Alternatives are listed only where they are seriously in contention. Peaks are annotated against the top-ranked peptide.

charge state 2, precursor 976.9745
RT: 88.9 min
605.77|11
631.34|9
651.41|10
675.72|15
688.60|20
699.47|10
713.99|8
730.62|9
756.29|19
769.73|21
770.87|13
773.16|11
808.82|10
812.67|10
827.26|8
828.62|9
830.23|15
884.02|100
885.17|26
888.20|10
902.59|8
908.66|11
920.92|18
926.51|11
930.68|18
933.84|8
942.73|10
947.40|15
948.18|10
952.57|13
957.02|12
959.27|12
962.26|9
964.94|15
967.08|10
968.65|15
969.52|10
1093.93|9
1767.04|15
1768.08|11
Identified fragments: b12++ (688.60); b15+ +YID (1767.04); b15++ (884.02); b15+ 13C (1768.08)
Peptide: IPEIWEGHNIADYIDPA, 50%
Precursor neutral mass: 1951.934 Da

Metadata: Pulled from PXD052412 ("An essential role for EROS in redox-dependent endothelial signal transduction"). The sample was taken from Homo sapiens. Conditions of this sample: strain: HUVEC; material: cells. Digestion of the proteins employed trypsin. Data were collected with CID fragmentation on LTQ Orbitrap Elite. Low-resolution MS/MS; allow 0.5 m/z on fragment masses.